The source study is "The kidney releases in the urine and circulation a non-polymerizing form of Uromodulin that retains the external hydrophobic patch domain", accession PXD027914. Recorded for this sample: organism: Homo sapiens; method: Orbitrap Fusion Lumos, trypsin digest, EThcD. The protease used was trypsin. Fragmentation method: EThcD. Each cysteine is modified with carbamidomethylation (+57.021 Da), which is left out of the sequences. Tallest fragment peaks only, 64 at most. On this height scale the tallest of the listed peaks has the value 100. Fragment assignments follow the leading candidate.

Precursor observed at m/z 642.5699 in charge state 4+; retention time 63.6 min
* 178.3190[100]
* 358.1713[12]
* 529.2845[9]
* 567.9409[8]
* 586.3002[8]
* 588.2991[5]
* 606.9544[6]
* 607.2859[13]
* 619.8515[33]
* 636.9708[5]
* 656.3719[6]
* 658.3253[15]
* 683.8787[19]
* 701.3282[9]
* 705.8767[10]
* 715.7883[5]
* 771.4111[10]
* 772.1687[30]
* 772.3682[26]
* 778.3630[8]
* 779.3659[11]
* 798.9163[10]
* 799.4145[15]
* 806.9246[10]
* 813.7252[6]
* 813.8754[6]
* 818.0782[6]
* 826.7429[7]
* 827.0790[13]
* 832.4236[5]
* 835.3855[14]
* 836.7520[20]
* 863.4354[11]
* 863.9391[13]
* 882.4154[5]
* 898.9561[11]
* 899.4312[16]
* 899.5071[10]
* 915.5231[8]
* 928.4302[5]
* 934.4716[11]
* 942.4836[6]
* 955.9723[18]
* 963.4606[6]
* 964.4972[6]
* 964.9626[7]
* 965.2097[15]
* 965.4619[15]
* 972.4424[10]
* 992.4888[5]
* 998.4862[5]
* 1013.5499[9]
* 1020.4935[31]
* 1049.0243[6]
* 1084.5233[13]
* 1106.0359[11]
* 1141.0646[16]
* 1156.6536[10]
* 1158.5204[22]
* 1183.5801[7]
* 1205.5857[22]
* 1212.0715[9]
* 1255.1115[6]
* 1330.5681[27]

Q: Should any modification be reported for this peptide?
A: Negative.

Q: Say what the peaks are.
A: 915.5231 [y7], 656.3719 [y11++], 806.9246 [y13++], 942.4836 [y16++], 813.7252 [y21+++], 529.2845 [z4], 658.3253 [z5], 771.4111 [z6], 899.5071 [z7], 1013.5499 [z8], 619.8515 [z10++], 705.8767 [z12++], 798.9163 [z13++], 863.4354 [z14++], 898.9561 [z15++], 934.4716 [z16++], 1106.0359 [z19++], 1212.0715 [z21++], 586.3002 [c5], 701.3282 [c6], 772.3682 [c7], 972.4424 [c9], 1158.5204 [c10], 1330.5681 [c12], 778.3630 [c14++], 835.3855 [c15++], 899.4312 [c16++], 955.9723 [c17++], 1020.4935 [c18++], 1084.5233 [c19++], 1141.0646 [c20++], 1205.5857 [c21++], 799.4145 [z13++ isotope], 863.9391 [z14++ isotope]

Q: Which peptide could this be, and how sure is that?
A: KDPMPDAAEWDGKPNKIEQLER
How sure: 99%